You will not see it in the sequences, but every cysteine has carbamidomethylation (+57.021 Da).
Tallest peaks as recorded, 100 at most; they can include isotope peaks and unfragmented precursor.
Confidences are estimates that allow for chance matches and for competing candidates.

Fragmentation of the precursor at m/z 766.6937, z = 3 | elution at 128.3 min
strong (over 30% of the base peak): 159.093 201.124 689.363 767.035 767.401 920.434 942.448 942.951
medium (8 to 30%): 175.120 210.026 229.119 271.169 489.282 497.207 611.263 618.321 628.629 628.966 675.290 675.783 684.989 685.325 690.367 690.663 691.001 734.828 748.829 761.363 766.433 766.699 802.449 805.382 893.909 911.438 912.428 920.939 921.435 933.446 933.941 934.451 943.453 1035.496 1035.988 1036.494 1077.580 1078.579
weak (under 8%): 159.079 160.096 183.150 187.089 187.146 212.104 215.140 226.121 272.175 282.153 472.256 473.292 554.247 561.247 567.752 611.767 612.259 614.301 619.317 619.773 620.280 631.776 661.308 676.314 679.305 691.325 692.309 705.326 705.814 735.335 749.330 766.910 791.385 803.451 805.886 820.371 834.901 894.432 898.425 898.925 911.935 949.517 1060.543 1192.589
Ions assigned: 175.120: y1 +R | 489.282: y4 +NVT | 618.321: y5 +E | 689.363: y6 +A | 802.449: y7 +I | 949.517: y8 +F | 1077.580: y9 +Q | 1192.589: y10 +D | 893.909: y15(2+) | 942.448: y16(2+) +P | 1035.496: y17(2+) +W | 690.663: y17(3+) | 229.119: b2 +DI | 472.256: y4-17 | 1060.543: y9-17 | 834.901: y14-17(2+) | 933.446: y16-18(2+) | 201.124: a2 | 766.699: p(3+) | 159.093: imm W | 160.096: imm W isotope | 690.367: y6 isotope | 691.001: y17(3+) isotope | 767.035: p(3+) isotope | 803.451: y7 isotope | 933.941: y16-18(2+) isotope | 942.951: y16(2+) isotope | 943.453: y16(2+) 2nd isotope | 1078.579: y9 isotope
ID: DIWPTNVEIDQFIAENVTR, carrying a calcium ion in place of two protons (+37.947 Da) at an undetermined site
Chance of being right: 90%
Precursor neutral mass: 2297.059 Da

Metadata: Protease for the digest: trypsin. Spectra were acquired on Q Exactive.